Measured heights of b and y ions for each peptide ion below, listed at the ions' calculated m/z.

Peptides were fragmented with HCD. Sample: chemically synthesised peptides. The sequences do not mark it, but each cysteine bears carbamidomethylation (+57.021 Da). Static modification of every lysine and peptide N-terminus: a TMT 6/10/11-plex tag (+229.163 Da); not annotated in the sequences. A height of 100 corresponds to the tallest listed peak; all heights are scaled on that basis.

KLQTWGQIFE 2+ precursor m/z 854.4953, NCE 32
650.893|100.0 b7²⁺;
707.435|40.0 b8²⁺;
586.863|13.0 b6²⁺;
295.129|9.0 y2;
780.969|9.0 b9²⁺;
558.352|8.0 b5²⁺;
1300.778|4.0 b7;
828.571|3.0 b3;
929.618|3.0 b4;
587.428|2.0 b1;
700.512|2.0 b2;
1115.698|2.0 b5;
1172.719|2.0 b6;
148.060|1.0 y1;
408.213|1.0 y3;
1413.862|1.0 b8

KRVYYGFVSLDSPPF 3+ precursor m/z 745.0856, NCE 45
263.139|100.0 y2;
360.192|41.0 y3;
613.377|22.0 b6²⁺;
686.911|21.0 b7²⁺;
736.445|10.0 b8²⁺;
779.961|9.0 b9²⁺;
894.016|6.0 b11²⁺;
166.086|5.0 y1;
372.268|4.0 b2²⁺;
584.866|3.0 b5²⁺;
587.428|3.0 b1;
503.334|2.0 b4²⁺;
1558.915|2.0 b9;
421.802|1.0 b3²⁺;
1372.814|1.0 b7

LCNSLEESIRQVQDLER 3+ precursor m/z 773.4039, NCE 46
175.119|100.0 y1;
417.246|63.0 y3;
704.360|41.0 b4;
343.254|36.0 b1;
617.328|23.0 b3;
503.285|22.0 b2;
817.444|16.0 b5;
946.487|15.0 b6;
759.400|10.0 y6;
887.458|10.0 y7;
304.162|8.0 y2;
660.331|8.0 y5;
532.273|7.0 y4;
1075.529|6.0 b7;
716.377|5.0 b10²⁺;
951.483|4.0 b14²⁺;
1162.561|4.0 b8;
622.341|3.0 y10²⁺;
686.863|3.0 y11²⁺;
780.406|3.0 b11²⁺

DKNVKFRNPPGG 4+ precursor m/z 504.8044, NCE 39
327.166|100.0 y4;
230.114|51.1 y3;
424.946|48.9 b5³⁺;
558.007|28.9 y11³⁺;
408.753|26.7 b3²⁺;
564.017|22.2 b8³⁺;
345.197|20.0 b1;
473.969|17.8 b6³⁺;
526.003|17.8 b7³⁺;
351.731|6.7 b2²⁺;
600.856|6.7 y9²⁺;
744.379|6.7 y7;
458.287|4.4 b4²⁺;
551.322|4.4 y8²⁺;
657.878|4.4 y10²⁺;
710.450|4.4 b6²⁺;
441.209|2.2 y5;
597.310|2.2 y6

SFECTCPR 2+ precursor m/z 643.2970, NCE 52
317.202|100.0 b1;
464.271|94.3 b2;
593.313|85.7 b3;
175.119|64.3 y1;
272.172|61.4 y2;
753.344|17.1 b4;
432.202|15.7 y3;
533.250|10.0 y4;
693.281|10.0 y5;
822.323|4.3 y6;
1111.475|1.4 b7

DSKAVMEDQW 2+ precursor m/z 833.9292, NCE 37
667.855|100.0 b8²⁺;
480.300|42.0 b5²⁺;
345.197|24.0 b1;
545.820|21.0 b6²⁺;
610.341|21.0 b7²⁺;
731.884|14.0 b9²⁺;
860.524|8.0 b4;
205.097|6.0 y1;
959.593|6.0 b5;
789.487|5.0 b3;
432.229|4.0 b2;
1090.633|3.0 b6;
1334.703|3.0 b8;
333.156|2.0 y2;
1322.661|2.0 y9;
1219.676|1.0 b7

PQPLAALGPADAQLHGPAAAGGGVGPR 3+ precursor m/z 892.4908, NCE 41
455.282|100.0 b2;
966.512|93.0 y12;
807.493|84.0 b6;
736.456|61.0 b5;
909.490|56.0 y11;
920.577|46.0 b7;
977.598|43.0 b8;
665.418|37.0 b4;
1103.570|33.0 y13;
670.363|20.0 y8;
599.326|17.0 y7;
741.400|15.0 y9;
329.193|12.0 y3;
175.119|10.0 y1;
272.172|9.0 y2;
812.437|9.0 y10;
1216.655|9.0 y14;
1260.715|9.0 b11;
552.289|8.0 y13²⁺;
542.305|7.0 y6;
485.283|5.0 y5;
243.145|4.0 y5²⁺;
1331.752|4.0 b12;
300.167|3.0 y7²⁺;
327.223|3.0 b1;
1415.750|3.0 y16;
1459.811|3.0 b13;
371.204|2.0 y9²⁺;
1145.688|2.0 b10;
1344.713|2.0 y15

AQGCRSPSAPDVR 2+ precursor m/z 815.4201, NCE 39
274.187|100.0 y2;
1356.653|26.0 b11;
175.119|17.0 y1;
678.830|9.0 b11²⁺;
301.207|3.0 b1;
728.364|3.0 b12²⁺;
741.389|3.0 y7;
802.419|3.0 b5;
828.421|3.0 y8;
429.266|2.0 b2;
486.267|2.0 y4;
889.451|2.0 b6;
1144.573|2.0 b9;
572.790|1.0 b9²⁺

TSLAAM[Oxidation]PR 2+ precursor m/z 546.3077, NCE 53
531.334|100.0 b3;
602.371|100.0 b4;
418.250|79.0 b2;
272.172|63.1 y2;
175.119|47.4 y1;
331.218|33.7 b1;
673.408|26.3 b5

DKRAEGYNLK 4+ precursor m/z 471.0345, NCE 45
376.276|100.0 y1;
345.197|31.0 b1;
489.360|30.0 y2;
696.885|23.0 b8²⁺;
353.550|13.0 b5³⁺;
464.926|12.0 b8³⁺;
603.403|12.0 y3;
639.864|9.0 b7²⁺;
286.857|8.0 b3³⁺;
351.731|8.0 b2²⁺;
529.822|8.0 b5²⁺;
558.332|8.0 b6²⁺;
512.980|7.0 y9³⁺;
372.557|6.0 b6³⁺;
426.912|4.0 b7³⁺;
429.782|4.0 b3²⁺